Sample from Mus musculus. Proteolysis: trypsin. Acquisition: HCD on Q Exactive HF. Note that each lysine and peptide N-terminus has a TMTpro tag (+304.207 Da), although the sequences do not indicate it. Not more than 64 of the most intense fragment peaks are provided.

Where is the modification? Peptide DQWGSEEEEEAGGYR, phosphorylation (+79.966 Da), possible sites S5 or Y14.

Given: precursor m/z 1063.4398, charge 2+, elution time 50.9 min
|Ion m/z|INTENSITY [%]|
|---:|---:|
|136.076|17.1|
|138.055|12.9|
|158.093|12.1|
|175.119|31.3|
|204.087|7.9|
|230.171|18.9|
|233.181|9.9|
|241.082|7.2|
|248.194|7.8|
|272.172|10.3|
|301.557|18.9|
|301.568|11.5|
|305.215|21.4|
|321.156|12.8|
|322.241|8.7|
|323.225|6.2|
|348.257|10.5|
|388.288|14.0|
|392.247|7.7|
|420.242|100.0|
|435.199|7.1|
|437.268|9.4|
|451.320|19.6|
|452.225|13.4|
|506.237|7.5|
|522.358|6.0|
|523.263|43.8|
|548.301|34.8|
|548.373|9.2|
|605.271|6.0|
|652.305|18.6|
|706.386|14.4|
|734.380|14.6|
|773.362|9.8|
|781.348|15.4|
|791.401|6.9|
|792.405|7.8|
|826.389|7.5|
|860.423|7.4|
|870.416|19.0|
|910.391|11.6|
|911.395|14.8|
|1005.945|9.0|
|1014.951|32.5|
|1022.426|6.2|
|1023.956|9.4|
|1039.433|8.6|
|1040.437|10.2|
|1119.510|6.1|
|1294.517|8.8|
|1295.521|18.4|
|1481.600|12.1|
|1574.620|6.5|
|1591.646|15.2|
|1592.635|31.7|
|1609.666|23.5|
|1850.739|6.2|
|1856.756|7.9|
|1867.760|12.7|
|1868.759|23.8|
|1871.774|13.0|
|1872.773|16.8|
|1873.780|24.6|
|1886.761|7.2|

The observation of y5 at 523.263, y6 at 652.305 and y7 at 781.348 is consistent with S5 and inconsistent with Y14. S5 is the site: DQWGS[+79.9663]EEEEEAGGYR.

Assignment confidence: 0.99
Fragment matches: 420.242 -> b1, 523.263 -> y5, 548.301 -> b2, 175.119 -> y1, 305.215 -> intact tag, 652.305 -> y6, 136.076 -> imm(Y), 781.348 -> y7, 734.380 -> b3, 706.386 -> a3, 452.225 -> y4, 321.156 -> y2-NH3, 158.093 -> y1-NH3, 910.391 -> y8, 1040.437 -> y9 isotope, 1294.517 -> y12-H3PO4, 1039.433 -> y9, 392.247 -> a1, 506.237 -> y5-NH3, 860.423 -> b5-H3PO4, 435.199 -> y4-NH3, 791.401 -> b4